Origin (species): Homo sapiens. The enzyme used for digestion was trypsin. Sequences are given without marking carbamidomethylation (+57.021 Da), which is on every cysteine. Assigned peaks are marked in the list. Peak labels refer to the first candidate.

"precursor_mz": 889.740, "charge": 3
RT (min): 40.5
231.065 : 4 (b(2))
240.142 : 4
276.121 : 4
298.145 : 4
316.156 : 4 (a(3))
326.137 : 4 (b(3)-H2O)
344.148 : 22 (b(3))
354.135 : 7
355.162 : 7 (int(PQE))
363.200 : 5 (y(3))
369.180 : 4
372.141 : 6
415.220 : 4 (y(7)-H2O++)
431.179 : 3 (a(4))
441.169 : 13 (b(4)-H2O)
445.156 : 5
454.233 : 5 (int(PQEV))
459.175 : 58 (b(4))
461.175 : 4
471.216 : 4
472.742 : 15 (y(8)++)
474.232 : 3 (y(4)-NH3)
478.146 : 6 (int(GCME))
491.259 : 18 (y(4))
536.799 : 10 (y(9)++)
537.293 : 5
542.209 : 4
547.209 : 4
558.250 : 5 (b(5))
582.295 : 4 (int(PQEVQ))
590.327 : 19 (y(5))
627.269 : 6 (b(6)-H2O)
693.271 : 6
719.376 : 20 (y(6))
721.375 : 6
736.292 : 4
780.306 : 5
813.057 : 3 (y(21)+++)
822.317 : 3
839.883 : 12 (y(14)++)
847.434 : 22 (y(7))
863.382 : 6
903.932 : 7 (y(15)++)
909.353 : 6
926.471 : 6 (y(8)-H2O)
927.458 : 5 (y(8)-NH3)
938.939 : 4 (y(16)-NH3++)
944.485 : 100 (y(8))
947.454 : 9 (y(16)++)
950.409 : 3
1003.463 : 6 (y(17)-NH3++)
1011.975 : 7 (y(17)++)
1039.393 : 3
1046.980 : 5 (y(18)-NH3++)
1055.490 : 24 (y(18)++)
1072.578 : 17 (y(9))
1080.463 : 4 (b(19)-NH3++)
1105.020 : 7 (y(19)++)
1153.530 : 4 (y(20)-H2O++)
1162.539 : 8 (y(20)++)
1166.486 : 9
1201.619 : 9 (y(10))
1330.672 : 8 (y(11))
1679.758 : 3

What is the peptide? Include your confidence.
DDLDVSESKGCMEEKPQEVQTSR 99%